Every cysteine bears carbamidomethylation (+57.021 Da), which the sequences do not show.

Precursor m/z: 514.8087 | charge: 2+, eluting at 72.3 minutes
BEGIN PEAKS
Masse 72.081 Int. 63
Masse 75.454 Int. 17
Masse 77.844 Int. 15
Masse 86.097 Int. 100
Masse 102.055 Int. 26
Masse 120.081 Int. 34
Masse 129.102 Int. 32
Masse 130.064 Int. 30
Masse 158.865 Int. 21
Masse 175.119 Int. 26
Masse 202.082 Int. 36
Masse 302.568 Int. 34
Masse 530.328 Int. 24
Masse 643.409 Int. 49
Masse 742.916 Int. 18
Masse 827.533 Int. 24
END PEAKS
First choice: SNALLELLR (0.99)
Calculated mass: 1027.6026 Da
Intensity explained: 52%
Bond coverage: 4 of 8
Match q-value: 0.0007
From protein: Iron-sulfur cluster assembly factor IBA57 homolog, mitochondrial (ASPBRDRAFT_112391, A0A1L9V0Q5)
Protein's organism: Aspergillus brasiliensis
Order not shown by the fragments: S1-N2, A3-L4, E6-L8
Fragment matches:
BEGIN PEAKS
Masse 72.081 Int. 63 none
Masse 75.454 Int. 17 none
Masse 77.844 Int. 15 none
Masse 86.097 Int. 100 imm. L/I
Masse 102.055 Int. 26 imm. E
Masse 120.081 Int. 34 none
Masse 129.102 Int. 32 none
Masse 130.064 Int. 30 none
Masse 158.865 Int. 21 none
Masse 175.119 Int. 26 y1
Masse 202.082 Int. 36 b2
Masse 302.568 Int. 34 none
Masse 530.328 Int. 24 y4
Masse 643.409 Int. 49 y5
Masse 742.916 Int. 18 none
Masse 827.533 Int. 24 y7
END PEAKS

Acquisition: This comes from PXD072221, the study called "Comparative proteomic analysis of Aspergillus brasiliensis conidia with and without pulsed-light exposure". Origin (species): Aspergillus brasiliensis CBS 101740. Sample details: strain: CBS 101740; material: conidia; treatment: pulsed light; dose: 1.24 J/cm2. The digesting enzyme was trypsin. The mass spectrometer used for acquisition was Q Exactive HF.